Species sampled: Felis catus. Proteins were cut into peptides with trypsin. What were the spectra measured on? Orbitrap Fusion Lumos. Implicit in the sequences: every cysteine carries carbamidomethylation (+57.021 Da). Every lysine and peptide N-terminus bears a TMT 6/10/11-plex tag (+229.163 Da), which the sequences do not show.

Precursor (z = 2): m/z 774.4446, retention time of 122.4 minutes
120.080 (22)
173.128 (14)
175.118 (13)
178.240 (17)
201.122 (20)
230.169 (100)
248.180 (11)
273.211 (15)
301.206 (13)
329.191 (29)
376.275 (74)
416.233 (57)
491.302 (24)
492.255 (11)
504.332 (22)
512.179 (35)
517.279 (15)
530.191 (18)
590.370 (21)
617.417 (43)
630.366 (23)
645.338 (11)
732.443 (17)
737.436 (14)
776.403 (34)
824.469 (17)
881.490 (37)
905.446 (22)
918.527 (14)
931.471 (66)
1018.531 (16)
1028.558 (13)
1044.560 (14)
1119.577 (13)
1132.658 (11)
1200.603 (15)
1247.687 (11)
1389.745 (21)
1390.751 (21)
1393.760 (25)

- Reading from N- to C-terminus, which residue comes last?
  K (lysine).

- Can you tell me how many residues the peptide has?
  The peptide is 9 residues long.

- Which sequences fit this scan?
  ADTLWDIQK
Match confidence: near certain

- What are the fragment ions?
  * 376.28 = y1
* 504.33 = y2
* 617.42 = y3
* 732.44 = y4
* 918.53 = y5
* 1132.66 = y7
* 1247.69 = y8
* 301.21 = b1
* 416.23 = b2
* 517.28 = b3
* 630.37 = b4
* 931.47 = b6
* 1044.56 = b7
* 273.21 = a1
* 230.17 = intact tag

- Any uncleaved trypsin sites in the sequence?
  Zero missed sites.

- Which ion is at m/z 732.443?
  Peak m/z 732.443 -> y4: the last 4 residues (DIQK), charge 1+.

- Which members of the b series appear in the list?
  b1, b2, b3, b4, b6 and b7.

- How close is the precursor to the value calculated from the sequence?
  Since the calculated m/z is 774.4453, the error works out to -0.9 ppm.